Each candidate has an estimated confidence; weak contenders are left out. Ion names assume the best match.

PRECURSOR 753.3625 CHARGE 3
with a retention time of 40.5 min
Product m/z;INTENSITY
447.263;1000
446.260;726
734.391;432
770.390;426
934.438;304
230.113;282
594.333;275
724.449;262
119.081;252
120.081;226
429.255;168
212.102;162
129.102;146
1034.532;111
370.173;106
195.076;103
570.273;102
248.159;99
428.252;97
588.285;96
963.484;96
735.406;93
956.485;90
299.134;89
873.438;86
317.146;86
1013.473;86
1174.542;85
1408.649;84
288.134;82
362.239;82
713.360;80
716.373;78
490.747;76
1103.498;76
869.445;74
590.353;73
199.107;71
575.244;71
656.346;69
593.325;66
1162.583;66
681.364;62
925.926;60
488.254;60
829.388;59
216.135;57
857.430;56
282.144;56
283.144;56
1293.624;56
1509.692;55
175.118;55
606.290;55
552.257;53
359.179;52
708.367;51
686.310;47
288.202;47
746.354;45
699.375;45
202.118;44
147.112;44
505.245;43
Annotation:
ion	m/z
y1	175.12
y6	488.25
y8	656.35
y9	713.36
y10	770.39
y11	869.45
y12	956.49
b6	699.38
b10	1103.50
b10++	552.26
b11	1174.54
b6-H2O	681.36
b13-H2O++	686.31
Imm-F	120.08
Possible sequences:
1. FSITHISDSDAQSVGGPAAGAGGR | highly likely, 90%
Calculated mass: 2257.0723 Da; Error: -2.9 ppm; Share of listed intensity explained: 17%; Backbone bonds with an ion: 10 of 23; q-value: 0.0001; Source protein: Serine/threonine-protein kinase LMTK1 (Aatk, Q80YE4); Protein positions: 1338-1361; Neutral mass: 2257.066 Da; Order not fixed by the main ion series: F1-I6, S7-D10, P17-A18, A19-G23

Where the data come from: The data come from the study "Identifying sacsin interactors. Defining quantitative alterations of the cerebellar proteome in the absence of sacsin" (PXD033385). Species in the dataset: Homo sapiens and Mus musculus. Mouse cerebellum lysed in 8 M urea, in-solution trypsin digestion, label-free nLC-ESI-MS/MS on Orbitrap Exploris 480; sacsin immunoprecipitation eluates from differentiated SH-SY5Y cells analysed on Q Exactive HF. Digestion protease: trypsin. The fragments were produced by HCD.